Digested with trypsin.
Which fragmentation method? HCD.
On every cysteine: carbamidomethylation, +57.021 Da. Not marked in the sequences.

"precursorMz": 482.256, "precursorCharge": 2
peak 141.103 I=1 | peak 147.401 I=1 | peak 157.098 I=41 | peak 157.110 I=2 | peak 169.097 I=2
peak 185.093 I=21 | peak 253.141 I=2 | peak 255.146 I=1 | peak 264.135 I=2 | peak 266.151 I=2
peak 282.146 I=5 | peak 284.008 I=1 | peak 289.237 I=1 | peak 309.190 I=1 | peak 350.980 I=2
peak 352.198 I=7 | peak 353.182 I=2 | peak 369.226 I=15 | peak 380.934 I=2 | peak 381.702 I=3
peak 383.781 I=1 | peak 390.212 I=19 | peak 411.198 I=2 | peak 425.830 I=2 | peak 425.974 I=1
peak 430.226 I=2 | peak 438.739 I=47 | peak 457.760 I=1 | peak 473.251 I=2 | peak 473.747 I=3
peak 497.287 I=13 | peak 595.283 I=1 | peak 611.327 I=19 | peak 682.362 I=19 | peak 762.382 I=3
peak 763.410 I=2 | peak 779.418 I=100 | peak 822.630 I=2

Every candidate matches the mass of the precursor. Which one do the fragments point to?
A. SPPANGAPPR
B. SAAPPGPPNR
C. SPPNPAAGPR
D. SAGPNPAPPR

A = SPPANGAPPR.

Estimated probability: 0.99
Annotated peaks:
int. PA-CO 141.103
a2 157.098
y1-H2O 157.110
int. PA 169.097
b2 185.093
y2-NH3 255.146
b3-H2O 264.135
int. PPA 266.151
b3 282.146
y3-NH3 352.198
b4 353.182
y3 369.226
y8-NH3^2+ 381.702
y8^2+ 390.212
int. PANGA 411.198
y9-NH3^2+ 430.226
y9^2+ 438.739
precursor-H2O^2+ 473.251
precursor-NH3^2+ 473.747
y5 497.287
b7 595.283
y6 611.327
y7 682.362
y8 779.418